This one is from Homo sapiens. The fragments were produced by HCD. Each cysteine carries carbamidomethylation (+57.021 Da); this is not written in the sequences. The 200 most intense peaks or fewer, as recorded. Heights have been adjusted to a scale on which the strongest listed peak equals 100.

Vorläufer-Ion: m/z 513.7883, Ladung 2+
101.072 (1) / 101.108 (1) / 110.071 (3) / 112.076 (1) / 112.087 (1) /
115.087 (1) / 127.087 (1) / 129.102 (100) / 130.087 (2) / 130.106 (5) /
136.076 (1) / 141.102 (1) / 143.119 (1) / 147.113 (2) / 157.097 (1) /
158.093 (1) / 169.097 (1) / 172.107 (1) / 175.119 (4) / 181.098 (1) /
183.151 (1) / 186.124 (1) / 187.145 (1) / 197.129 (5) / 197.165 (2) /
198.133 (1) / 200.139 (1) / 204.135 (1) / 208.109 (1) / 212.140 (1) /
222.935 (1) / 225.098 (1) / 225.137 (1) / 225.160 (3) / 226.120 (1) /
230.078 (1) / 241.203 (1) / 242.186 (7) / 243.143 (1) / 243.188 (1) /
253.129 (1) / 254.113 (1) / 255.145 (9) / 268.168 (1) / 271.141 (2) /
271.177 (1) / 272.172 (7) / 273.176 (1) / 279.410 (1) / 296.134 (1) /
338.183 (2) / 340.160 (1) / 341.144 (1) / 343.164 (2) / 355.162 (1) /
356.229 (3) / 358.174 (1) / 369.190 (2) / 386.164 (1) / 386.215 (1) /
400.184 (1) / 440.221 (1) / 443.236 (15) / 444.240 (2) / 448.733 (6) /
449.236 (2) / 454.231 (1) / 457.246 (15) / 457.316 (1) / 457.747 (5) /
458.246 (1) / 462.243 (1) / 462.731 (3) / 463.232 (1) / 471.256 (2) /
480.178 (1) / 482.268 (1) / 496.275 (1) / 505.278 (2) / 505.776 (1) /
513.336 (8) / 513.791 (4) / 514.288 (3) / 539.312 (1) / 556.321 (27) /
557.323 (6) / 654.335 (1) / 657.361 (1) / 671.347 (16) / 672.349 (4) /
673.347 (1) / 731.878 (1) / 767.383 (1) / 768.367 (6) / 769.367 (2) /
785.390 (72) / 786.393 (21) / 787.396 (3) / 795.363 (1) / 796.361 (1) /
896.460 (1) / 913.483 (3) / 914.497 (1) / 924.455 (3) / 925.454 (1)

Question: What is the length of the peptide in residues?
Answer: The peptide is 9 residues long.

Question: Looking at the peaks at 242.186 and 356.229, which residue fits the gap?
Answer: Measured gap 114.043 versus residue mass 114.043: a match to asparagine (N).

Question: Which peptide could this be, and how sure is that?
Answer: {"LKNDLGNPR": "firm"}

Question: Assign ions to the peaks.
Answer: 175.119 y1, 272.172 y2, 386.215 y3, 443.236 y4, 556.321 y5, 671.347 y6, 785.390 y7, 913.483 y8, 457.246 y8 2+, 242.186 b2, 356.229 b3, 471.256 b4, 158.093 y1-NH3, 255.145 y2-NH3, 369.190 y3-NH3, 767.383 y7-H2O, 768.367 y7-NH3, 896.460 y8-NH3, 448.733 y8-NH3 2+, 225.160 b2-NH3, 454.231 b4-NH3, 505.278 precursor-NH3 2+, 513.791 precursor 2+, 230.078 internal ND, 243.143 internal KN, 343.164 internal NDL, 358.174 internal KND, 400.184 internal NDLG, 101.108 imm(K), 112.087 imm(R-NH3), 243.188 b2 13C, 273.176 y2 13C, 444.240 y4 13C, 449.236 y8-NH3 2+ 13C, 457.747 y8 2+ 13C, 458.246 y8 2+ 13C2, 505.776 precursor-NH3 2+ 13C, 514.288 precursor 2+ 13C, 557.323 y5 13C, 672.349 y6 13C, 673.347 y6 13C2, 769.367 y7-NH3 13C, 786.393 y7 13C, 787.396 y7 13C2

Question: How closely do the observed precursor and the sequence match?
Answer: The error is +0.2 ppm relative to the theoretical m/z of 513.7882.